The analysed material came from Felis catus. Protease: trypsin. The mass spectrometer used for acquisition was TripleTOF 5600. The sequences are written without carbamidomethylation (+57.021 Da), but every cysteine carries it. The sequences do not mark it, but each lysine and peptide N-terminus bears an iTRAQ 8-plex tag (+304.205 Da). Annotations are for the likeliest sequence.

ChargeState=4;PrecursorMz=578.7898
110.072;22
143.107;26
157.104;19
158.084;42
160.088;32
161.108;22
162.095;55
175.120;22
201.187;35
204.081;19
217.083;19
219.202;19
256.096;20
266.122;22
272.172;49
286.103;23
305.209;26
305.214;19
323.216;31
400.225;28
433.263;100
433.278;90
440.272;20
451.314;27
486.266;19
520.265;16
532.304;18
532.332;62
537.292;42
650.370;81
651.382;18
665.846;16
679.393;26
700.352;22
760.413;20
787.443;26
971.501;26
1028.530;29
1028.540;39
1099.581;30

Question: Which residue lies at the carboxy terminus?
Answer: Residue: arginine (R).

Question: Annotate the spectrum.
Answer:
175.12 → y1 +R
272.17 → y2 +P
400.23 → y3 +Q
537.29 → y4 +H
650.37 → y5 +L
787.44 → y6 +H
971.50 → y8 +PS
486.27 → y8 2+
1028.54 → y9 +G
1099.58 → y10 +A
433.28 → b1 +Q
532.33 → b2 +V
520.27 → y4-NH3
217.08 → int. TD
700.35 → int. PSHLHQ
110.07 → imm H
305.21 → tag ion

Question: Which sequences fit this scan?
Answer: QVFSTDCAAGPSHLHQPR
Certainty: 99%